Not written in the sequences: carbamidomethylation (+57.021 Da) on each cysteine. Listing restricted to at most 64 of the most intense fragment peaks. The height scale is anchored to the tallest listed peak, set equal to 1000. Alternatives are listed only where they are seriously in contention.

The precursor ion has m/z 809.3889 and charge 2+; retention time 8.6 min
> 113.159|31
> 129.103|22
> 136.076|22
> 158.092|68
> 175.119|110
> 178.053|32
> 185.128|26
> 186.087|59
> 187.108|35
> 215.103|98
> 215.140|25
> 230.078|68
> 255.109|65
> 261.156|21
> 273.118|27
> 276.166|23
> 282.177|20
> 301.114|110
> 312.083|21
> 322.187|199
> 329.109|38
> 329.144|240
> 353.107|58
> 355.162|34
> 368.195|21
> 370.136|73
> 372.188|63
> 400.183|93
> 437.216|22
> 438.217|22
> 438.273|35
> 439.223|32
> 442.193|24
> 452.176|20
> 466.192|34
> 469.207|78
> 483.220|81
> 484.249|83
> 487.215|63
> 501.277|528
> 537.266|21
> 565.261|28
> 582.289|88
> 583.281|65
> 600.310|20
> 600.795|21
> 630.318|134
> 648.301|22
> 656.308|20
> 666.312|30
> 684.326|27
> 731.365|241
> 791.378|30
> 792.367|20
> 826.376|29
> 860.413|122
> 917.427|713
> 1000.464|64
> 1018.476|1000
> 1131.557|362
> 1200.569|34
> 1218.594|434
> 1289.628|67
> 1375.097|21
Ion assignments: 175.119 -> y_1, 276.166 -> y_2, 501.277 -> y_4, 630.318 -> y_5, 731.365 -> y_6, 860.413 -> y_7, 917.427 -> y_8, 1018.476 -> y_9, 1131.557 -> y_10, 1218.594 -> y_11, 1289.628 -> y_12, 215.103 -> b_2, 329.144 -> b_3, 400.183 -> b_4, 487.215 -> b_5, 158.092 -> y_1-NH3, 484.249 -> y_4-NH3, 1000.464 -> y_9-H2O, 1200.569 -> y_11-H2O, 600.795 -> y_11-H2O++, 469.207 -> b_5-H2O, 582.289 -> b_6-H2O, 684.326 -> b_7-NH3, 187.108 -> a_2, 372.188 -> a_4, 186.087 -> int NA, 215.140 -> int LT, 230.078 -> int DN, 255.109 -> int NAS-H2O, 273.118 -> int NAS, 301.114 -> int DNA, 355.162 -> int EPQ
Ranking:
- VDNASLTGETEPQTR - secure, 99%
Mods: none; Matched intensity: 82%; Bond coverage: 12 of 14; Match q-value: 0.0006; From protein: P-type ATPase (DDB_G0267924, Q55FW3); Residues: 309-323; Protein's organism: Dictyostelium discoideum; Measured neutral mass: 1616.763 Da

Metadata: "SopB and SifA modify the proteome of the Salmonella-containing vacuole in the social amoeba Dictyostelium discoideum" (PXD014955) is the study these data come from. Organisms in this study: Dictyostelium discoideum and Salmonella enterica subsp. enterica serovar Typhimurium str. 14028S. Digested with trypsin. Run on Q Exactive, fragmented with HCD.